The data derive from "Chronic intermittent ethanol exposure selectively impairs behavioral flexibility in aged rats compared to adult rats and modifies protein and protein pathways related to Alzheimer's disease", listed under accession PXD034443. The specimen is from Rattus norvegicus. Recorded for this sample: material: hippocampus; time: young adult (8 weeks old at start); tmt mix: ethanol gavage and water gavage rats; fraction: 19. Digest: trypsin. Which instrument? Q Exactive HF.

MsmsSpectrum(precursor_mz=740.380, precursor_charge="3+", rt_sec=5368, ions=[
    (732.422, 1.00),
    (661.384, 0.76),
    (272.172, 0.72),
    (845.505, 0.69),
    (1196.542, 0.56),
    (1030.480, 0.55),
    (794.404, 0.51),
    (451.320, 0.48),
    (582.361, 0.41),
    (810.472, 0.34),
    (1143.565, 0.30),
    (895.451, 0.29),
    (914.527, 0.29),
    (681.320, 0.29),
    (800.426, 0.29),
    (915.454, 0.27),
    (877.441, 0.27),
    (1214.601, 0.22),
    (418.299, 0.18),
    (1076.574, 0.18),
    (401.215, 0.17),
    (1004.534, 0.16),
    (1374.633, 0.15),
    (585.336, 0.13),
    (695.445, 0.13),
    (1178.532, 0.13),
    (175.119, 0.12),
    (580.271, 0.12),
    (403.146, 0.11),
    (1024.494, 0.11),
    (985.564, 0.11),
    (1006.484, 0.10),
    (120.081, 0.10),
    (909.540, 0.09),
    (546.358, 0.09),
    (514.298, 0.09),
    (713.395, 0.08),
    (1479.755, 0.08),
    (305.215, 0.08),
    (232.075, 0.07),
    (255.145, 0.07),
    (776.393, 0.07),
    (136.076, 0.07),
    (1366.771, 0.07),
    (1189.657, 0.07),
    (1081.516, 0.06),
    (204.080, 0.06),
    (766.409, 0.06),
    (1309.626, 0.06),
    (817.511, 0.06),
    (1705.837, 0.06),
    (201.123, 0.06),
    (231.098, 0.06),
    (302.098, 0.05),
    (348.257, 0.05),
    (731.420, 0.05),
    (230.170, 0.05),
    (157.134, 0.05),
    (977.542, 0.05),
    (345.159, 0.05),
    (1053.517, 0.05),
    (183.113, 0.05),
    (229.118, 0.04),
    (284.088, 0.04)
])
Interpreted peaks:
175.119 → y1
201.123 → int(LD-CO)
204.080 → int(C[Carbamidomethyl]A-CO)
229.118 → int(LD)
232.075 → int(C[Carbamidomethyl]A)
255.145 → y2-NH3
272.172 → y2
305.215 → tag ion
345.159 → int(ALC[Carbamidomethyl])
401.215 → y3
418.299 → b1
514.298 → y4
546.358 → b2
585.336 → y5
661.384 → b3
713.395 → y6
732.422 → b4
800.426 → y7
817.511 → a5
845.505 → b5
915.454 → y8
1030.480 → y9
1076.574 → b7
1143.565 → y10
1189.657 → b8
1214.601 → y11
1374.633 → y12
1705.837 → b13
Putative peptide: [TMTpro]-IQDALC[Carbamidomethyl]ALDDSQALEPR 0.99
Elemental formula: C87[13C]7H156N24[15N]2O33S; Theoretical neutral mass: 2218.1224 Da; Share of listed intensity explained: 54%; Backbone bonds with an ion: 16 of 16; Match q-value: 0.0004; Protein: Sorting nexin 19 (Snx19, D3ZXB9); Location: 402-418; Measured neutral mass: 2218.118 Da